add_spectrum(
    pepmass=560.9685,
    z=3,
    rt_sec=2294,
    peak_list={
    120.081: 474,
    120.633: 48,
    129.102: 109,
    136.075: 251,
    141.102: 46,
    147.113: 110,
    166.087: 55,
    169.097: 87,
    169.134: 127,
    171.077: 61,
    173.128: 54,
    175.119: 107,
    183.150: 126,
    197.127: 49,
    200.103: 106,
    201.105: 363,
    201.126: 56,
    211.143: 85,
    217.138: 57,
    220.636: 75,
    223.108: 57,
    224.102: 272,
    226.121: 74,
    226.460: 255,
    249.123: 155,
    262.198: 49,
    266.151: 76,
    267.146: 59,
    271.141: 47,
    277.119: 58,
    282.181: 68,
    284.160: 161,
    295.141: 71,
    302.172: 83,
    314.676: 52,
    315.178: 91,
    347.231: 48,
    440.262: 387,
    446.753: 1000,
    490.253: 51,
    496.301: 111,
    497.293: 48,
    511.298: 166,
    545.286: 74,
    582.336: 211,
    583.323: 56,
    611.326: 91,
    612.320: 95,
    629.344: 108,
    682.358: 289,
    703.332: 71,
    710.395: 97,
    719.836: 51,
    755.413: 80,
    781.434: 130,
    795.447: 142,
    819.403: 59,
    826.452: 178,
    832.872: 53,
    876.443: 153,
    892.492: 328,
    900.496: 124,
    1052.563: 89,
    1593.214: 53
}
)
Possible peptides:
- STLIDVDGVAQAAPAPR (99%)
Precursor error: -0.3 ppm | Matched intensity: 20% | Cleavages seen: 8 of 16 | Precursor neutral mass: 1679.884 Da | Order not fixed by the main ion series: S1-L3, I4-V6, D7-V9, P14-P16
Annotation: {"175.119": "y1", "440.262": "y4", "220.636": "y4 2+", "511.298": "y5", "582.336": "y6", "710.395": "y7", "781.434": "y8", "1052.563": "y11", "302.172": "b3", "629.344": "b6", "171.077": "b2-H2O", "284.160": "b3-H2O"}

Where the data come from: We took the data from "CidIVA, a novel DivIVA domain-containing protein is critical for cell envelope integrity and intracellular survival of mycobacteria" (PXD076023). Cleavage enzyme: trypsin. Recorded with HCD fragmentation (instrument: orbitrap).